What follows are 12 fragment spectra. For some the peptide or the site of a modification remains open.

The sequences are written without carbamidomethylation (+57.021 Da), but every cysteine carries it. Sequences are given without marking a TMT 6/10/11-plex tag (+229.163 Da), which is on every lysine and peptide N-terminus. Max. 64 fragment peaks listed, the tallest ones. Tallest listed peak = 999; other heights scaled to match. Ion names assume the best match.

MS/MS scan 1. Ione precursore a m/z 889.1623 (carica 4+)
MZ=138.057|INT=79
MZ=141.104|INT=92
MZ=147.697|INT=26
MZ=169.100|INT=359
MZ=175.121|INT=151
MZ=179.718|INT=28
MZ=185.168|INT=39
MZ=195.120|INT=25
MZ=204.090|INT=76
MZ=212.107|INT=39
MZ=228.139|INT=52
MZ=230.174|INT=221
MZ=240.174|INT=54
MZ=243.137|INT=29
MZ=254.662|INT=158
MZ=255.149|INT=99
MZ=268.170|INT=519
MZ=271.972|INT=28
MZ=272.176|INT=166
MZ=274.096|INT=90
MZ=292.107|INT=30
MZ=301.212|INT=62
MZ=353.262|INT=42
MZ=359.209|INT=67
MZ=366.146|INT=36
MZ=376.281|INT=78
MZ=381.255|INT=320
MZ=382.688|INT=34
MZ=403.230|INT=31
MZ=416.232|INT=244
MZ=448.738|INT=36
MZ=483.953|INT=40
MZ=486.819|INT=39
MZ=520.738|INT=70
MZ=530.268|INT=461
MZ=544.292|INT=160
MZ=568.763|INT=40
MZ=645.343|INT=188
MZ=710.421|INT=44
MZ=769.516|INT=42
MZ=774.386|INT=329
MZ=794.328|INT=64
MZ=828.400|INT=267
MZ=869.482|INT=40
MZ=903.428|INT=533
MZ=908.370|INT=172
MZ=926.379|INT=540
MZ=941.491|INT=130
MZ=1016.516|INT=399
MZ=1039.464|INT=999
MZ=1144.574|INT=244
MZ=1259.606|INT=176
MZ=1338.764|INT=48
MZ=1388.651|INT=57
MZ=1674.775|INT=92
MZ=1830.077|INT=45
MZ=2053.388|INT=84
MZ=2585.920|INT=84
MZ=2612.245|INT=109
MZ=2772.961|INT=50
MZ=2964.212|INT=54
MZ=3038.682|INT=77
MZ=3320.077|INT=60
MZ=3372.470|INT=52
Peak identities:
y1 +R: 175.12
y2 +P: 272.18
y3 +S: 359.21
y4 +G: 416.23
y5 +Q: 544.29
y6 +T: 645.34
y7 +E: 774.39
y8 +E: 903.43
y9 +L: 1016.52
y11 +GA: 1144.57
y12 +D: 1259.61
y13 +E: 1388.65
y16 +GTQ: 1674.78
b1 +A: 301.21
b6: 926.38
b7 +I: 1039.46
y2-NH3: 255.15
b3-H3PO4: 530.27
b5-H2O: 794.33
b6-H3PO4: 828.40
b6-H2O: 908.37
b7-H3PO4: 941.49
internal-PA-CO: 141.10
internal-PA: 169.10
internal-NI: 228.14
internal-LE: 243.14
internal-PAV: 268.17
internal-IPAV: 381.26
cleaved tag: 230.17
Match: ACS[Phospho]PSNIPAVIITDMGTQEDGALEETQGSPR
Estimated probability: 0.99
Bonds covered: 16 of 30; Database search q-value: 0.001

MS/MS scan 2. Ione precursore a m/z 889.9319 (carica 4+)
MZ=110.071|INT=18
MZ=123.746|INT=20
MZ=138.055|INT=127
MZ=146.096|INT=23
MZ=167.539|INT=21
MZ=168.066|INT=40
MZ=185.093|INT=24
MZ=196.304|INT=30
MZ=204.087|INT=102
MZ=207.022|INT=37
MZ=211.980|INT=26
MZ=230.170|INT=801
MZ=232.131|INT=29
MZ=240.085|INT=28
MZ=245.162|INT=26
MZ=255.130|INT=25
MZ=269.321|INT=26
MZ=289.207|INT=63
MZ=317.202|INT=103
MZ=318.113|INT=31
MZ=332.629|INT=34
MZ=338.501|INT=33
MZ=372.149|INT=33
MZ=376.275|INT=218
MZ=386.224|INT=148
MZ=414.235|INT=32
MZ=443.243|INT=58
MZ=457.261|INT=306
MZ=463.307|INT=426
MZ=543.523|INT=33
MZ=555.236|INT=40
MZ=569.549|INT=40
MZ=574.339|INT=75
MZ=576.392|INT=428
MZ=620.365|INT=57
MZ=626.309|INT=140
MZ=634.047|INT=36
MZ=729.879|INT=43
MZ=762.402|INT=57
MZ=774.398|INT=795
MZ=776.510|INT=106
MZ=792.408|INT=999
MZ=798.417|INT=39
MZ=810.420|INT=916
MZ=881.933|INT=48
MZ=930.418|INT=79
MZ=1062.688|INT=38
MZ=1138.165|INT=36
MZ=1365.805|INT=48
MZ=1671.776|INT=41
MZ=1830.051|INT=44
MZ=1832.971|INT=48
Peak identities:
y1 +K: 376.28
y2 +S: 463.31
y3 +L: 576.39
y5 +SL: 776.51
b1 +S: 317.20
b3 +GT[Phospho]: 555.24
b12²⁺: 930.42
y13-NH3²⁺: 792.41
b3-H3PO4: 457.26
a1: 289.21
cleaved tag: 230.17
Match: SGT[Phospho]PTQDEMMDKPTSSSVDTM[Oxidation]SLLSK
Estimated probability: 0.75
Not ruled out: SGT[Phospho]PTQDEM[Oxidation]MDKPTSSSVDTMSLLSK (confidence 0.05); SGT[Phospho]PTQDEMM[Oxidation]DKPTSSSVDTMSLLSK (confidence 0.05)
The site of the modification is ambiguous.

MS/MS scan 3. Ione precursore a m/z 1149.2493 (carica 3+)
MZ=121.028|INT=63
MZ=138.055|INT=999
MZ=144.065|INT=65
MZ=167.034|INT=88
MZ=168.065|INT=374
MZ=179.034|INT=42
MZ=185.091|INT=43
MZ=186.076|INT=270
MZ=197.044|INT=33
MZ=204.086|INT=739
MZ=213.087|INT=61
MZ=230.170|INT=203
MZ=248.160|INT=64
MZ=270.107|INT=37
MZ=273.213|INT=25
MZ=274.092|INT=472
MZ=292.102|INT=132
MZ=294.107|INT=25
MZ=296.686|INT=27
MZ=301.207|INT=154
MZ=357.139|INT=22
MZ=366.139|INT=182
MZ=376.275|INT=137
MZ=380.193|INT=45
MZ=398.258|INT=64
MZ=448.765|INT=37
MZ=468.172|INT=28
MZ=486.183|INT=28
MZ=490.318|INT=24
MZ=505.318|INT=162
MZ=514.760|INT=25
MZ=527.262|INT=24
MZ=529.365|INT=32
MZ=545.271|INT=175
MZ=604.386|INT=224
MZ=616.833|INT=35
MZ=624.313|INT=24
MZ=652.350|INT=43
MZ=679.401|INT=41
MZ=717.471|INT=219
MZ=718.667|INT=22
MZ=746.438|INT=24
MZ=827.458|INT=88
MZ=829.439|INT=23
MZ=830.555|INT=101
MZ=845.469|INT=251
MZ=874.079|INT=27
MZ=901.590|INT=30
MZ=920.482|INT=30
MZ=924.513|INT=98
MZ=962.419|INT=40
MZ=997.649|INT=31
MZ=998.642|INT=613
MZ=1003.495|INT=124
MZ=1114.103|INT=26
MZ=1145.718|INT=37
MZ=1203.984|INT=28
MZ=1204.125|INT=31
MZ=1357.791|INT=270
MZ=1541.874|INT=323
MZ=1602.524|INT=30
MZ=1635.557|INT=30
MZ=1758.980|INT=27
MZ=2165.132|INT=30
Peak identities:
y1 +K: 376.28
y2 +E: 505.32
y3 +V: 604.39
y4 +L: 717.47
y5 +L: 830.56
y6 +A: 901.59
y7 +P: 998.64
y8 +F: 1145.72
y10 +PD: 1357.79
y10²⁺: 679.40
y12 +PS: 1541.87
b1 +A: 301.21
b2 +P: 398.26
b7-H3PO4: 845.47
a1: 273.21
internal-PDG: 270.11
internal-PDGS: 357.14
internal-PPGGA: 380.19
internal-PDGSE: 486.18
cleaved tag: 230.17
Match: APPPPSS[Phospho]PPPGGAPDGSEPSPDFPALLVEK
Estimated probability: 0.75
Not ruled out: APPPPS[Phospho]SPPPGGAPDGSEPSPDFPALLVEK (confidence 0.10)
The site of the modification is ambiguous.

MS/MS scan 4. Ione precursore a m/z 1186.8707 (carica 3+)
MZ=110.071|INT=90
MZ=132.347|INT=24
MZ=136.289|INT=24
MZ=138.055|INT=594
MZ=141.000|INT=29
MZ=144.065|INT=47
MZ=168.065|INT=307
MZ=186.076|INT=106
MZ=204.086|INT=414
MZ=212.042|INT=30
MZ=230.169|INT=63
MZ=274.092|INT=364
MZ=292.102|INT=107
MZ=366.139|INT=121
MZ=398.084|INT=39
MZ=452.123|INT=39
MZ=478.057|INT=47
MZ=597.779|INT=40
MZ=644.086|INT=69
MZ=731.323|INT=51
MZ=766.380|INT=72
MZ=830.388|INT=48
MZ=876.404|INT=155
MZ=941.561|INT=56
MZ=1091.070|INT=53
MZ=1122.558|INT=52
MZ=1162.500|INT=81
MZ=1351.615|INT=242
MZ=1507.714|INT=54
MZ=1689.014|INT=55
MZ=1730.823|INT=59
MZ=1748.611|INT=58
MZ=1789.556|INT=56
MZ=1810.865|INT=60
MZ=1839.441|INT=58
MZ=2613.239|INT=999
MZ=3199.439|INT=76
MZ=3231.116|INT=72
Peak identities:
y7: 766.38
y10 +VQE: 1122.56
y13 +GGD: 1351.62
y15 +GV: 1507.71
b7-H3PO4: 876.40
b30-H3PO4: 3199.44
immonium H: 110.07
cleaved tag: 230.17
Match: SASACST[Phospho]PTHTPQDSLTGVGGDVQEAFAQSSR
Estimated probability: 0.20
Not ruled out: SASACSTPTHT[Phospho]PQDSLTGVGGDVQEAFAQSSR (confidence 0.15); S[Phospho]ASACSTPTHTPQDSLTGVGGDVQEAFAQSSR (confidence 0.10); SASACS[Phospho]TPTHTPQDSLTGVGGDVQEAFAQSSR (confidence 0.10)
The site of the modification is ambiguous.

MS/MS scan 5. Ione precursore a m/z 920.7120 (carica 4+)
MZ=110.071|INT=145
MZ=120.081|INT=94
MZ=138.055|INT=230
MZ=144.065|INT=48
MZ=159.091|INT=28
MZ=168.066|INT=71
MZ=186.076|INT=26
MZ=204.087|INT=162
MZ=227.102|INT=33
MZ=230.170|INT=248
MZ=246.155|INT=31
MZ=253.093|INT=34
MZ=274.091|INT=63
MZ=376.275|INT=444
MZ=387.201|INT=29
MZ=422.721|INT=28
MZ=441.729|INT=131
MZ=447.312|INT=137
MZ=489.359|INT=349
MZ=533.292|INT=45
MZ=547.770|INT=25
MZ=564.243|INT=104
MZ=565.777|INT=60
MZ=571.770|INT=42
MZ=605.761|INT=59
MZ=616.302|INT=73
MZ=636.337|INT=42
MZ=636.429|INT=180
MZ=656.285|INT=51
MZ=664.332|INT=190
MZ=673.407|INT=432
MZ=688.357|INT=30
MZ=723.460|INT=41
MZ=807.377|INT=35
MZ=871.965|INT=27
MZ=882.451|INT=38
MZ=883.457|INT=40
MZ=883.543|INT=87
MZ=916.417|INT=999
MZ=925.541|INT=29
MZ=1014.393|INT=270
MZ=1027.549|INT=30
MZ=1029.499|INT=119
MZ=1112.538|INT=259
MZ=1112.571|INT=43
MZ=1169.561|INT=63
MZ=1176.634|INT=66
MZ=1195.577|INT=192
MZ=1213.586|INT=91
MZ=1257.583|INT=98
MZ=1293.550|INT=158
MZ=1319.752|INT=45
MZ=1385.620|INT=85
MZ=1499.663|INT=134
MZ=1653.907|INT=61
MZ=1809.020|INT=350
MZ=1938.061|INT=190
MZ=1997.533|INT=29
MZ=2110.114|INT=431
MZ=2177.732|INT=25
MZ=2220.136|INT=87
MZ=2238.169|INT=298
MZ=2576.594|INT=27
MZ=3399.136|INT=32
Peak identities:
y1 +K: 376.28
y2 +A: 447.31
y4 +PE: 673.41
y6 +PL: 883.54
y14: 1809.02
y15 +E: 1938.06
y17 +GD: 2110.11
y18 +Q: 2238.17
b6: 1014.39
b7²⁺ +L: 564.24
b3-H3PO4: 533.29
b4-H3PO4: 664.33
b6-H3PO4: 916.42
b7-H3PO4: 1029.50
b8-H3PO4²⁺: 565.78
b8-H2O²⁺: 605.76
b9-H3PO4²⁺: 616.30
b9-H2O²⁺: 656.29
internal-EP: 227.10
internal-HD: 253.09
immonium H: 110.07
immonium F: 120.08
cleaved tag: 230.17
Match: S[Phospho]FSMHDLTTIQGDEPVGQRPYQPLPEAK
Estimated probability: 0.50
Not ruled out: SFS[Phospho]MHDLTTIQGDEPVGQRPYQPLPEAK (confidence 0.50)
The site of the modification is ambiguous.

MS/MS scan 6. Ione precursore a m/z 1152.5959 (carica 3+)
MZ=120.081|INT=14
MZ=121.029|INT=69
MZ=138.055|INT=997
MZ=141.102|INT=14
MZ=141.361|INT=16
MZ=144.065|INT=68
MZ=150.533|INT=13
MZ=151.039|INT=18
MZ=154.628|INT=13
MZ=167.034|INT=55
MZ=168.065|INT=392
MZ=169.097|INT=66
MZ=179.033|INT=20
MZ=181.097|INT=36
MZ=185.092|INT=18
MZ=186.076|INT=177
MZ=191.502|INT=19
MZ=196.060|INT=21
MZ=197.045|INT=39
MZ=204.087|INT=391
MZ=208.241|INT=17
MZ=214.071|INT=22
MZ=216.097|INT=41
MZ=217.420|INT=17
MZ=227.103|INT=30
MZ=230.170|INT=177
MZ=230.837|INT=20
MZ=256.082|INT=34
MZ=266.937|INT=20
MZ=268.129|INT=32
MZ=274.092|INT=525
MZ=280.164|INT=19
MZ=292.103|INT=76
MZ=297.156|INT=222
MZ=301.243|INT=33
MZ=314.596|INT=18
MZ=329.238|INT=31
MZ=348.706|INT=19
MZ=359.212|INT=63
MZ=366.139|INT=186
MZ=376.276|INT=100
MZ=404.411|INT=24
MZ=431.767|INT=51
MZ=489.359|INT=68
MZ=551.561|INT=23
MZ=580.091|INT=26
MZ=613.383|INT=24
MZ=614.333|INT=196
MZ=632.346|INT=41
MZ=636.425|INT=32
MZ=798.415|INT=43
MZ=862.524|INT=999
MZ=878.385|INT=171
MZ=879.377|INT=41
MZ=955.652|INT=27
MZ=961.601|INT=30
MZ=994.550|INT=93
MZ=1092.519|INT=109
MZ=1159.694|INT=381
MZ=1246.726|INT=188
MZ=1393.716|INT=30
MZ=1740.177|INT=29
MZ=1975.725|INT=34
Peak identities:
y1 +K: 376.28
y2 +L: 489.36
y3 +F: 636.43
y5 +PE: 862.52
y5²⁺: 431.77
y6 +V: 961.60
y8 +PT: 1159.69
y9 +S: 1246.73
b1 +V: 329.24
b4 +SES: 632.35
b8: 1092.52
b4-H2O: 614.33
b6-H3PO4: 798.42
b6-H2O: 878.39
b8-H3PO4: 994.55
a1: 301.24
internal-PAQ: 297.16
immonium F: 120.08
cleaved tag: 230.17
Match: VSESPS[Phospho]PVTTNTPAQFASVSPTVPEFLK
Estimated probability: 0.50
Not ruled out: VSES[Phospho]PSPVTTNTPAQFASVSPTVPEFLK (confidence 0.35)
The site of the modification is ambiguous.

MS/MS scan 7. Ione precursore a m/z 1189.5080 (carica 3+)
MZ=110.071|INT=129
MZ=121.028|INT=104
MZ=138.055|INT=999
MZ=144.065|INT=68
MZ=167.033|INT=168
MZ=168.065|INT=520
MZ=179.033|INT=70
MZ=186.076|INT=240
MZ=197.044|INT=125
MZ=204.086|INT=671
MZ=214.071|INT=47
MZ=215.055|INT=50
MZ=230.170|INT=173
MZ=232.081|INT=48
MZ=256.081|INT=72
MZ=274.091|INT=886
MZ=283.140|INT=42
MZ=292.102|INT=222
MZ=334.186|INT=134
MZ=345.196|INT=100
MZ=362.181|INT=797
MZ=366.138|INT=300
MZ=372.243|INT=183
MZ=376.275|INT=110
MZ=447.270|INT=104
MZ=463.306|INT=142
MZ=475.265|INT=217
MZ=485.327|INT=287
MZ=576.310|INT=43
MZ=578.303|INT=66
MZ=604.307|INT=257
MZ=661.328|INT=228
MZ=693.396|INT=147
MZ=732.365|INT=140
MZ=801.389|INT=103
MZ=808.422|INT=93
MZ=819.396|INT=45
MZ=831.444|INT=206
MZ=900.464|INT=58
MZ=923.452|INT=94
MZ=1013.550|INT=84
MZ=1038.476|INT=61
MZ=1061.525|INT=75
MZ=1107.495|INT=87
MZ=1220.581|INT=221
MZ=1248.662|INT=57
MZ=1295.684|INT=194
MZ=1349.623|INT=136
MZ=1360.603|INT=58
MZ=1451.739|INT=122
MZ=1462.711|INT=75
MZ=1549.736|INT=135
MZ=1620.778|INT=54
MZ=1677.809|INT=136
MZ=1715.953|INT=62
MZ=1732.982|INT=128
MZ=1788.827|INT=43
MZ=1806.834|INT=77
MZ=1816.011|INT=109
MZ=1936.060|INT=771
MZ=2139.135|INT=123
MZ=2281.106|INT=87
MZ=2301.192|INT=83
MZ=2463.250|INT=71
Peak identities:
y4: 578.30
y7 +PGV: 831.44
b1 +D: 345.20
y8-H3PO4: 900.46
y9-H3PO4: 1013.55
y12-H3PO4: 1295.68
b10-H3PO4: 1360.60
cleaved tag: 230.17
Match: DPPQECS[Phospho]TFSPTDSGEEPGQLS[Phospho]PGVQFQR
Estimated probability: 0.50
Not ruled out: DPPQECSTFS[Phospho]PTDSGEEPGQLS[Phospho]PGVQFQR (confidence 0.20); DPPQECST[Phospho]FSPTDSGEEPGQLS[Phospho]PGVQFQR (confidence 0.10)
The site of the modification is ambiguous.

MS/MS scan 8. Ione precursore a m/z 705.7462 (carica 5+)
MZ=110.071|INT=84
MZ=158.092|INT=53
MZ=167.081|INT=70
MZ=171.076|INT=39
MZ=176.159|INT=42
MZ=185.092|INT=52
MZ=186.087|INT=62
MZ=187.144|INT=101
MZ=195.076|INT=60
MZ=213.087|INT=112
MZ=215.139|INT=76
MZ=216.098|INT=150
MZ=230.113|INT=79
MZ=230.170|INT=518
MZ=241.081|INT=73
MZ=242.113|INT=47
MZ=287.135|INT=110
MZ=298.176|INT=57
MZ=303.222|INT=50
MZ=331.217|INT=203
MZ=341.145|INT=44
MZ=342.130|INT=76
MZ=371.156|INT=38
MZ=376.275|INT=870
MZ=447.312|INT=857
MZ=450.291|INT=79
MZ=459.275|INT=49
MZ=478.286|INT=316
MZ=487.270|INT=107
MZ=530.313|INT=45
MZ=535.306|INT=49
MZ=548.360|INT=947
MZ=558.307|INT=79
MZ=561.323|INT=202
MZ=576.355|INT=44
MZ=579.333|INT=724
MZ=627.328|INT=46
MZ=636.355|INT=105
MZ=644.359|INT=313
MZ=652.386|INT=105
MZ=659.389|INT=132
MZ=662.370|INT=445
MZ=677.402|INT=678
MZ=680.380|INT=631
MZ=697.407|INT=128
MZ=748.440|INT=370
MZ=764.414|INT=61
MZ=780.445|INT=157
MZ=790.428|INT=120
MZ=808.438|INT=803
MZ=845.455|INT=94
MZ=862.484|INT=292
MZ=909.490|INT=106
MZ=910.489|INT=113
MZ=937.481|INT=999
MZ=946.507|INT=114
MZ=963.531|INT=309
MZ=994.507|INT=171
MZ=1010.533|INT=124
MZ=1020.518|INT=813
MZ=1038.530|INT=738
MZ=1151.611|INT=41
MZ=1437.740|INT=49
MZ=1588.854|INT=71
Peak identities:
y1 +K: 376.28
y2 +A: 447.31
y3 +E: 576.36
b2 +QE: 487.27
b3 +A: 558.31
y13-H2O: 1588.85
b4-H3PO4: 627.33
a2: 459.28
a3: 530.31
immonium H: 110.07
cleaved tag: 230.17
Match: QEAS[Phospho]TGQSPEDHASLAPPLSPDHSSLEAK
Estimated probability: 0.30
Not ruled out: QEAST[Phospho]GQSPEDHASLAPPLSPDHSSLEAK (confidence 0.10); QEASTGQS[Phospho]PEDHASLAPPLSPDHSSLEAK (confidence 0.05)
The site of the modification is ambiguous.

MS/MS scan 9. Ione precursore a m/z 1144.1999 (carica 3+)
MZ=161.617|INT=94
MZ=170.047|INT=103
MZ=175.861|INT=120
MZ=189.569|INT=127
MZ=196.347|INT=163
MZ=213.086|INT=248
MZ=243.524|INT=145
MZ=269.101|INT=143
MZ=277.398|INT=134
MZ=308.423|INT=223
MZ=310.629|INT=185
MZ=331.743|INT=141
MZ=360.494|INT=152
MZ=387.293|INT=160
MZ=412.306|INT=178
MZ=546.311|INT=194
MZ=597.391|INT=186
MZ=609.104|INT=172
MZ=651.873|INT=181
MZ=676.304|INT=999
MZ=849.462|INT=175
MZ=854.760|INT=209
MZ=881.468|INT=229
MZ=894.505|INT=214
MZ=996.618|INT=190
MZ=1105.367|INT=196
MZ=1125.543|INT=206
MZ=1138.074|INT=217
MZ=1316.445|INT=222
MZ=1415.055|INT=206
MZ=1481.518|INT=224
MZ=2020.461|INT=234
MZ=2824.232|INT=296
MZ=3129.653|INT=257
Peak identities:
y6: 676.30
b5: 881.47
b7 +DE: 1125.54
Match: TQQFFDEMADPDLLEESSSLLEPSEMGR
Estimated probability: 0.60

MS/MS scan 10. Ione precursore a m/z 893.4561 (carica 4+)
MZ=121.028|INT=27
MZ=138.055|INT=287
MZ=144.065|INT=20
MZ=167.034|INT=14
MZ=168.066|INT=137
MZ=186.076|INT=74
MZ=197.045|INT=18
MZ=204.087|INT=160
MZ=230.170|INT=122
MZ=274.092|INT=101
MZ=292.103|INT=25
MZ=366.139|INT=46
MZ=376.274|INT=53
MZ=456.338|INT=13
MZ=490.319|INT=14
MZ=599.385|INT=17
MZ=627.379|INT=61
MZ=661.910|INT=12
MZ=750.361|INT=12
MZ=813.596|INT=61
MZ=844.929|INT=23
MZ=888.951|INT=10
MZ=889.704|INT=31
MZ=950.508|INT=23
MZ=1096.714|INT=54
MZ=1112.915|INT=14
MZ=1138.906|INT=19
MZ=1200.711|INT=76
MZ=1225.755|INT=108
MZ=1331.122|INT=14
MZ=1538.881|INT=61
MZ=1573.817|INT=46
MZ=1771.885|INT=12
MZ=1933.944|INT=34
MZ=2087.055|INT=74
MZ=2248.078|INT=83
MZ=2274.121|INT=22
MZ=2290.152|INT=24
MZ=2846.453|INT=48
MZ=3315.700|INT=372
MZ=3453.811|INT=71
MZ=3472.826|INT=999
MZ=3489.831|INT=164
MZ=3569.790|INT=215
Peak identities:
y1 +K: 376.27
y2 +N: 490.32
y3 +H: 627.38
y6 +TKD: 1200.71
y9 +EED: 1573.82
y10²⁺ +D: 844.93
b2 +LL: 456.34
b3 +K: 813.60
b6 +PGE: 1096.71
b7 +E: 1225.76
b8²⁺ +P: 661.91
b10 +SE: 1538.88
y11-H3PO4: 1771.89
y15-H3PO4: 2248.08
b13-H3PO4²⁺: 950.51
b19-H3PO4: 2846.45
p-H2O⁴⁺: 888.95
cleaved tag: 230.17
Match: LLKPGEEPSEYT[Phospho]DEEDTKDHNK
Estimated probability: 0.95
Bonds covered: 12 of 21

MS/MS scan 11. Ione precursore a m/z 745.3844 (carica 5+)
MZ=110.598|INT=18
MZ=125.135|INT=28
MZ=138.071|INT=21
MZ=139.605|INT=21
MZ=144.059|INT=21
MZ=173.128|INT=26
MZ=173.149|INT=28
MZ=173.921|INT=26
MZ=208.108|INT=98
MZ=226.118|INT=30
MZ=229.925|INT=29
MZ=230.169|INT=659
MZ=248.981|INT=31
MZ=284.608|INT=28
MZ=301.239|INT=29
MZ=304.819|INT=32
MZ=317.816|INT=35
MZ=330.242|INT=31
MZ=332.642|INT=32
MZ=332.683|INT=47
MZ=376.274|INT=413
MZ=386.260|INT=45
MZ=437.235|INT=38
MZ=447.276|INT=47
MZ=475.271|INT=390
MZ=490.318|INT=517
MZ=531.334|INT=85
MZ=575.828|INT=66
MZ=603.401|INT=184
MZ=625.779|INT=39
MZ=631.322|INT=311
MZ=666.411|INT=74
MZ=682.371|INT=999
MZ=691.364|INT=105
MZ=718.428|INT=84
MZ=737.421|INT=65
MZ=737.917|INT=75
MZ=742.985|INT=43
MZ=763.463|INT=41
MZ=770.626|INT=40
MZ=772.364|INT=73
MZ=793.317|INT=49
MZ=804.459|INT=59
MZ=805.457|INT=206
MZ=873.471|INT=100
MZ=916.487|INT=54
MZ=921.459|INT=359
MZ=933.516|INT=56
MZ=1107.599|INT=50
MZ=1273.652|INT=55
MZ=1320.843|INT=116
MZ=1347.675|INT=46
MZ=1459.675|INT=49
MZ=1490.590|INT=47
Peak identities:
y1 +K: 376.27
y2 +N: 490.32
y3 +L: 603.40
y4 +D: 718.43
y5 +S: 805.46
y6 +Q: 933.52
b3 +TGS: 475.27
y6-NH3: 916.49
b5-H3PO4: 631.32
a3: 447.28
internal-PGGPPK: 763.46
cleaved tag: 230.17
Match: TGSSS[Phospho]PPGGPPKPGSQLDSM[Oxidation]LGSLQSDLNK
Estimated probability: 0.60
Not ruled out: TGSS[Phospho]SPPGGPPKPGSQLDSM[Oxidation]LGSLQSDLNK (confidence 0.10); TGSSSPPGGPPKPGS[Phospho]QLDSM[Oxidation]LGSLQSDLNK (confidence 0.05)
The site of the modification is ambiguous.

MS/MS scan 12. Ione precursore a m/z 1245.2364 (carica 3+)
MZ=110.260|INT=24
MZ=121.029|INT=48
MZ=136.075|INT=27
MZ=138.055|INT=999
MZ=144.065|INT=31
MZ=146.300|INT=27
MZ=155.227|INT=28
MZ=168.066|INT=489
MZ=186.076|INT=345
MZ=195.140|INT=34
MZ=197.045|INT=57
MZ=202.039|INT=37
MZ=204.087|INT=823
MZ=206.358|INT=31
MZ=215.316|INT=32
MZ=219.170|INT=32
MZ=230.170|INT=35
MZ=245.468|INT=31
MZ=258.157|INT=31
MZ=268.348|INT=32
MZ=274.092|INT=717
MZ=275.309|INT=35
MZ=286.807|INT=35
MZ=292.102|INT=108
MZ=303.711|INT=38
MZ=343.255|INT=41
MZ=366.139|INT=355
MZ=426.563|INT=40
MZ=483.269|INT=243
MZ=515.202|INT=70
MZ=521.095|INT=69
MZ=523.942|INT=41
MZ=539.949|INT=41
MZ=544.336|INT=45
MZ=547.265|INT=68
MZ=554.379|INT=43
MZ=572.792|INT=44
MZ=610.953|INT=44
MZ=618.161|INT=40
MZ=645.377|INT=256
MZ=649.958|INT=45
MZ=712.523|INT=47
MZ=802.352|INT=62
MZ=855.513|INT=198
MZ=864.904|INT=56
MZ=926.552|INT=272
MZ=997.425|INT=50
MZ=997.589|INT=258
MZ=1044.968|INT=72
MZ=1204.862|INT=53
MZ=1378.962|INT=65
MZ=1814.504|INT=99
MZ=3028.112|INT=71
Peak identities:
y5: 547.27
b4: 645.38
b6 +PI: 855.51
b7 +A: 926.55
b8 +A: 997.59
y2-CH4SO: 258.16
y5-CH4SO: 483.27
y9-H3PO4: 997.43
immonium Y: 136.08
cleaved tag: 230.17
Match: VSQTPIAAGTGPNFSLSDLESSSYYSMS[Phospho]PGAM[Oxidation]R
Estimated probability: 0.45
Not ruled out: VSQTPIAAGTGPNFSLSDLESSSYYS[Phospho]MSPGAM[Oxidation]R (confidence 0.10)
The site of the modification is ambiguous.

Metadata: Material from Homo sapiens was analysed. Digestion enzyme: trypsin. Acquisition instrument: Q Exactive. Note that fragments of known charge are reported as if singly charged.